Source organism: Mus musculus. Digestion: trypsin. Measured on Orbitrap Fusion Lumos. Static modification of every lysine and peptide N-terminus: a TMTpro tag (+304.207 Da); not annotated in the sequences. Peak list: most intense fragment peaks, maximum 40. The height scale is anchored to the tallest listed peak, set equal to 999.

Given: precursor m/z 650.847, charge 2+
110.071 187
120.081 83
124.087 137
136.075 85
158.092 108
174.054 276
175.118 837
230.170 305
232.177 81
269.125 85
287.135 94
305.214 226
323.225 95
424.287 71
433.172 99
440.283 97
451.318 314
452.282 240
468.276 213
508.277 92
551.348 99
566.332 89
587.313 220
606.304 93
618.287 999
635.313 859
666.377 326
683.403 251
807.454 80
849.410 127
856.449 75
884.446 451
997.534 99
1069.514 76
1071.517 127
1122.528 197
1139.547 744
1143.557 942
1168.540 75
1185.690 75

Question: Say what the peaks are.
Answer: {"imm. F": 120.08, "y1-NH3": 158.09, "y1": 175.12, "y2-NH3": 287.14, "intact tag": 305.21, "a1": 424.29, "int. VDW(diox)": 433.17, "b1": 452.28, "b2": 551.35, "y4-NH3": 618.29, "y4": 635.31, "b3": 666.38, "y6": 849.41, "a4": 856.45, "b4": 884.45, "b5": 997.53}

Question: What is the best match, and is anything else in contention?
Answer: FVDW(diox)IER
Assignment confidence: fairly confident, 90%

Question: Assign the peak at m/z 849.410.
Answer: The signal at m/z 849.410 is annotated y6: the last 6 residues (VDWIER), charge 1+.

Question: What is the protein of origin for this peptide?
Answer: Plasminogen (Plg, P20918), residues 801 to 807.

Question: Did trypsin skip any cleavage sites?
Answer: There are none.

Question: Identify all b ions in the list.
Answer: b1, b2, b3, b4 and b5.